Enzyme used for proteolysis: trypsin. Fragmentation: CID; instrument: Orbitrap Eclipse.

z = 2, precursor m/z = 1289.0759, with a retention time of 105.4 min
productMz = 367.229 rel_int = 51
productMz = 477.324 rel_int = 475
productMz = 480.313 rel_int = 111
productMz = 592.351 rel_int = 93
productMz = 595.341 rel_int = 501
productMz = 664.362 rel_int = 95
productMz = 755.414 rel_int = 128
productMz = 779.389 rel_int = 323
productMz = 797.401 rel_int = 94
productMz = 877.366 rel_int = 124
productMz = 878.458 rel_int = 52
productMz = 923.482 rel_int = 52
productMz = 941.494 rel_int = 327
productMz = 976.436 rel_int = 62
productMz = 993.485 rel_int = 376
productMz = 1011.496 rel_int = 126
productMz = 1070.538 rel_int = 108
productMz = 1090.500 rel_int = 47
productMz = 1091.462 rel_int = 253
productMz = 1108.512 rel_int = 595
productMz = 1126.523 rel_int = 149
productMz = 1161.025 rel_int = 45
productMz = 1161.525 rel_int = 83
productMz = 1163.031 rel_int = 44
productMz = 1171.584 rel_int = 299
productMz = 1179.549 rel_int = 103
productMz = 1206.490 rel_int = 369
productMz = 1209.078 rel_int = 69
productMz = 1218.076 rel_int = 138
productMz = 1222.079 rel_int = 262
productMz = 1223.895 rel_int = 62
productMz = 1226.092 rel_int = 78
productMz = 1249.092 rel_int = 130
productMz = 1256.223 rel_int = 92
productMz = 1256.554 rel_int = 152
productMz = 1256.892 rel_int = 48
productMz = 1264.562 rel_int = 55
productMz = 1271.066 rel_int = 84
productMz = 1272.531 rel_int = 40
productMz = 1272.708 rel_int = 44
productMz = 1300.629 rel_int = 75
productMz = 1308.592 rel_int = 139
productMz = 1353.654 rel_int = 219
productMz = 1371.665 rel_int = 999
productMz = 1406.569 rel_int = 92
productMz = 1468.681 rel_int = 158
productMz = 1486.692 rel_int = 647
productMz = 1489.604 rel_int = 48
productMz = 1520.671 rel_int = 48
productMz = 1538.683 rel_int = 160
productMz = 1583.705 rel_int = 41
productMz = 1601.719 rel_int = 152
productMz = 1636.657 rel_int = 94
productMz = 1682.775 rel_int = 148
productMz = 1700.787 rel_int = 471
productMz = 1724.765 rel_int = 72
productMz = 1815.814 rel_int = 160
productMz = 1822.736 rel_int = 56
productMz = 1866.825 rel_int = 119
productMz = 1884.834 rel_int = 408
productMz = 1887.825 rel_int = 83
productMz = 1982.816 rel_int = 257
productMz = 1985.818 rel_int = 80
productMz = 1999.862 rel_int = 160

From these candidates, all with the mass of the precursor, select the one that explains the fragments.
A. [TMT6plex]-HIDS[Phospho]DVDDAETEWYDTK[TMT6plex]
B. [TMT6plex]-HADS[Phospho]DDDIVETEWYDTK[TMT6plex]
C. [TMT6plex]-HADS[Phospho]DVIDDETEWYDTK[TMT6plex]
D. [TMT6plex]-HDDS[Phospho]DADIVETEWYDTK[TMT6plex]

Answer: A
Compare the matched b and y ions: 24 for A, 12 for B, 12 for C and 12 for D.

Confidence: firm, 99%
Assigned peaks: y_9 = 1371.665, y_10 = 1486.692, b_8-H3PO4 = 1108.512, b_3 = 595.341, y_2 = 477.324, y_12 = 1700.787, y_14-H3PO4 = 1884.834, b_7-H3PO4 = 993.485, b_8 = 1206.490, y_5 = 941.494, b_5-H3PO4 = 779.389, y_7 = 1171.584, y_14 = 1982.816, b_7 = 1091.462, y_9-H2O = 1353.654, b_12-H3PO4 = 1538.683, y_13 = 1815.814, y_15-H3PO4 = 1999.862, y_10-H2O = 1468.681, y_11 = 1601.719, y_12-H2O = 1682.775, b_10-H3PO4 = 1308.592, y_4 = 755.414, b_5 = 877.366, b_2 = 480.313, y_6 = 1070.538, b_9-H3PO4 = 1179.549, b_4-H3PO4 = 664.362, b_12 = 1636.657, y_3 = 592.351, b_10 = 1406.569, b_14-H3PO4 = 1887.825, b_14 = 1985.818, y_8 = 1300.629, b_13-H3PO4 = 1724.765, b_6 = 976.436, b_13 = 1822.736, b_6-H3PO4 = 878.458, y_5-H2O = 923.482, b_1 = 367.229, b_11-H2O = 1489.604, y_11-H2O = 1583.705